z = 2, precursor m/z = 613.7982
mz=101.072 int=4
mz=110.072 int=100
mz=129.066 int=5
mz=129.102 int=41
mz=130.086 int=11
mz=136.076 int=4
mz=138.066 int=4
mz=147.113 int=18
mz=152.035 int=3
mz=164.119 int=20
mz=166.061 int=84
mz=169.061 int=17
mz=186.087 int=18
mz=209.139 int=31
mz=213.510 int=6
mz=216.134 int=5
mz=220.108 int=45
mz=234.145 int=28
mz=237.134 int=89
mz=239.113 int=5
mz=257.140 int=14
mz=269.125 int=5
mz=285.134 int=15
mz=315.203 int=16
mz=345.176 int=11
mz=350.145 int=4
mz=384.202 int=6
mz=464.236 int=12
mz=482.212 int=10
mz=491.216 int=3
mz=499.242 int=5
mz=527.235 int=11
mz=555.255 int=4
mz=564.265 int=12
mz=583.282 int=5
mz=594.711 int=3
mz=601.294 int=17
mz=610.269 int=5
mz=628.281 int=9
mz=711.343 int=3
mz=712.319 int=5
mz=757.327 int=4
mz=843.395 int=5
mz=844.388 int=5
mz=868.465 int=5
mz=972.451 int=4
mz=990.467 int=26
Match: VHFNQHTESK, near certain, 99%
PTMs: none; Intensity explained: 63%; Measured neutral mass: 1225.582 Da; Residues whose order the peaks leave open: N4-Q5, T7-E8
Assigned peaks: 101.072 (imm(Q)), 110.072 (imm(H)), 129.102 (y1-H2O), 130.086 (y1-NH3), 147.113 (y1), 209.139 (a2), 216.134 (y2-H2O), 234.145 (y2), 237.134 (b2), 239.113 (int HT), 257.140 (int HF-CO), 285.134 (int HF), 345.176 (y3-H2O), 384.202 (b3), 464.236 (y4), 527.235 (int HFNQ), 555.255 (y9-H2O++), 564.265 (y9++), 583.282 (y5-H2O), 601.294 (y5), 711.343 (y6-H2O), 712.319 (y6-NH3), 843.395 (y7), 972.451 (y8-H2O), 990.467 (y8)

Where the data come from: Sample from Hyphomicrobium sp. MC8b. Digestion was done with trypsin. For these measurements the instrument was Q Exactive HF.